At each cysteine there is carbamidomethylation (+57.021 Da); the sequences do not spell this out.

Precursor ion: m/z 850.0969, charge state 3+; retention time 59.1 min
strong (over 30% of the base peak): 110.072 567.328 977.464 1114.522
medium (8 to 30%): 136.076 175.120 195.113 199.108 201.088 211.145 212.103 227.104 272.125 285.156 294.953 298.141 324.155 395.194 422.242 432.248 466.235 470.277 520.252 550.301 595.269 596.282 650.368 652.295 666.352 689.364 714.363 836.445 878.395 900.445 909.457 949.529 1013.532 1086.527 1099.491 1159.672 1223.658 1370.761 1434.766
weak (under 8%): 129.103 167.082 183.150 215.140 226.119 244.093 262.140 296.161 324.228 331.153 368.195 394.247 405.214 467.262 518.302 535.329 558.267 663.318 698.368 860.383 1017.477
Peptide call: PPEAAEGPEVHPNPLLWM(+15.99)PPPTR
Confidence: 99%
Mods: oxidation on M18
Theoretical neutral mass: 2547.2580 Da
Precursor mass error: +4.3 ppm
Bond coverage: 16 of 22
Taxon: Homo sapiens
Peak annotations:
ion	m/z
y1	175.120
y4	470.277
y5	567.328
y6	714.363
y7	900.445
y8	1013.532
y10	1223.658
y12	1434.766
b2	195.113
b3	324.155
b4	395.194
b5	466.235
b6	595.269
b7	652.295
b9	878.395
b10	977.464
b11	1114.522
b13(2+)	663.318
y5-17	550.301
y6-64	650.368
y7-64	836.445
y8-64	949.529
y10-64	1159.672
y12-64	1370.761
b9-18	860.383
b17-17(2+)	909.457
a3	296.161
a11	1086.527
int(PL-28)	183.150
int(PT)	199.108
int(EA)	201.088
int(PL)	211.145
int(PN)	212.103
int(PE)	227.104
int(EAA)	272.125
int(PEA)	298.141
int(PLL)	324.228
int(PNPL)	422.242
int(PNPLL)	535.329
immonium H	110.072

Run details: Source species: Homo sapiens. Which fragmentation method? HCD.